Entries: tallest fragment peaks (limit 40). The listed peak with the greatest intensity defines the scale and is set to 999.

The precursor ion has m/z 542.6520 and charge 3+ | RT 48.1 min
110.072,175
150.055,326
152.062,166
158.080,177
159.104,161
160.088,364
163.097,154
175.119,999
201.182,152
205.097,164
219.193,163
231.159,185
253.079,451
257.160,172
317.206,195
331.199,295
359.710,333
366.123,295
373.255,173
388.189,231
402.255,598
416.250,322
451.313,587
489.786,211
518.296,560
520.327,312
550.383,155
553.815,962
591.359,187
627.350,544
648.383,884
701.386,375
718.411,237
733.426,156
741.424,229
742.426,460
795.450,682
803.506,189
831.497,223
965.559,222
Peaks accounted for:
y1 +R 175.119
y3 +VV 373.255
y4 +F 520.327
y5 +A 591.359
y6 +G 648.383
y7 +F 795.450
y9 +GI 965.559
b1^2+ +[+304.2054]-R 231.159
b3^2+ +AE 331.199
b4 +G 718.411
b4^2+ 359.710
b5 +I 831.497
b5^2+ 416.250
b6^2+ +F 489.786
b7^2+ +G 518.296
b8^2+ +A 553.815
b9^2+ +F 627.350
y2-NH3 257.160
b4-NH3 701.386
a5 803.506
internal-FG 205.097
Peptide call: [+304.2054]-RAEGIFGAFVVR
Conf.: secure, 99%
Could also be: n/a
Modified residues: an iTRAQ 8-plex tag on the N-terminus
Monoisotopic mass: 1624.9356 Da
Matched intensity: 61%
Bond coverage: 9 of 11
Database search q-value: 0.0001
Specificity: one end was not made by the enzyme

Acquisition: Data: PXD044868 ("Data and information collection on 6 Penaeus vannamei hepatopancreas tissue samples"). This sample is of Penaeus vannamei origin. Recorded for this sample: material: hepatopancreas; treatment: white spot syndrome virus infection; time: 12 h post infection. Enzyme: trypsin. MS instrument: Q Exactive HF.